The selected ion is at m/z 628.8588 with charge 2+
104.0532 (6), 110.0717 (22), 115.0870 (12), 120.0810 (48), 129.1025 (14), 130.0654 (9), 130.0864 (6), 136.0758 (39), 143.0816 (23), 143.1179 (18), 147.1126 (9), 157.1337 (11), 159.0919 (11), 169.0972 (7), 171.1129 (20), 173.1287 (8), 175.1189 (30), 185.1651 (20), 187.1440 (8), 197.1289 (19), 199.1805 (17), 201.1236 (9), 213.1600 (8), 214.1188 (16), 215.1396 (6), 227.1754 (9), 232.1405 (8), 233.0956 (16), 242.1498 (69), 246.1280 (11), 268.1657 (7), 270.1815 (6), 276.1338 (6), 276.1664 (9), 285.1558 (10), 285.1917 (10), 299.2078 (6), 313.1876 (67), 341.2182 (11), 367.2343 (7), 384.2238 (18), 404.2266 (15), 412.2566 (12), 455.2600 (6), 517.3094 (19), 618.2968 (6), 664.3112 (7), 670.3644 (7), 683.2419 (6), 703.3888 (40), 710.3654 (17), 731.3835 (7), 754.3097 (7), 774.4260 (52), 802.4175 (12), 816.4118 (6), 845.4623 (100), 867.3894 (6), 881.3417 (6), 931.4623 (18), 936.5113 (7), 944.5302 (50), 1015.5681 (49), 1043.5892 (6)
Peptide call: AAVAVAAWLQTR (very strong)
Calculated monoisotopic mass: 1255.7037 Da; Precursor error: -0.5 ppm; Cleavages seen: 10 of 11; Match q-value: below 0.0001; Precursor neutral mass: 1255.703 Da
Fragment assignments: {"y1": 175.1189, "y2": 276.1664, "y3": 404.2266, "y4": 517.3094, "y5": 703.3888, "y6": 774.4260, "y7": 845.4623, "y8": 944.5302, "y9": 1015.5681, "b2": 143.0816, "b3": 242.1498, "b4": 313.1876, "b5": 412.2566, "a2": 115.0870, "a4": 285.1917, "AV-CO internal": 143.1179, "AV internal": 171.1129, "VAV internal": 270.1815, "AVAV internal": 341.2182, "imm. W": 159.0919}

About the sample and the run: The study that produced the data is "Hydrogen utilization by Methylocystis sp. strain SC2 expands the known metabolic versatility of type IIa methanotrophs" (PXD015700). The specimen is from Methylocystis hydrogenophila. The sample: strain: SC2; material: cells. Protease used: trypsin. Instrument = Q Exactive.